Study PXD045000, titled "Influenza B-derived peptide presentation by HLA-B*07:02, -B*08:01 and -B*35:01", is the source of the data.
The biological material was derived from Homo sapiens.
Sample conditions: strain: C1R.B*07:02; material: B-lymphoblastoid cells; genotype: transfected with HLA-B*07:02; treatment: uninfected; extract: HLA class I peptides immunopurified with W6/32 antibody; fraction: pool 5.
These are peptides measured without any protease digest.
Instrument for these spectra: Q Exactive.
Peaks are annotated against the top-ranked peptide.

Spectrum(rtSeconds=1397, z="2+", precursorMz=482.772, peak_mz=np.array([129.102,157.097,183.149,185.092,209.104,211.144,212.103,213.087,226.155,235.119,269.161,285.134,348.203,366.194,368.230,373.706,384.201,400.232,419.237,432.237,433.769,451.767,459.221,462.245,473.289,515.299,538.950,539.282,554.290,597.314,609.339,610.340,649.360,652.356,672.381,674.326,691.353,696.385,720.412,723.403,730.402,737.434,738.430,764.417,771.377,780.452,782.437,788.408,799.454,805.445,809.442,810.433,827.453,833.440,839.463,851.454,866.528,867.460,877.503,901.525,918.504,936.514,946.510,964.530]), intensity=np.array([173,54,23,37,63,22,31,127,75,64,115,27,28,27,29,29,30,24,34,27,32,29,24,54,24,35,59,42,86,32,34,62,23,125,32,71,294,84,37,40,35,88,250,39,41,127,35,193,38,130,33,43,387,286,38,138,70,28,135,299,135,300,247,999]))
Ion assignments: 964.530 [prec]; 833.440 [b7]; 877.503 [y7]; 805.445 [a7]; 780.452 [y6]; 652.356 [y5]; 269.161 [y2]; 696.385 [b6]; 157.097 [a2]; 185.092 [b2]; 515.299 [y4]; 597.314 [b5]; 368.230 [y3]; 432.237 [b4-H2O]
Possible identities:
- SPKHFVHL (0.99)
Formula: C46H69N13O10; Explained intensity: 35%; Protein's organism: Homo sapiens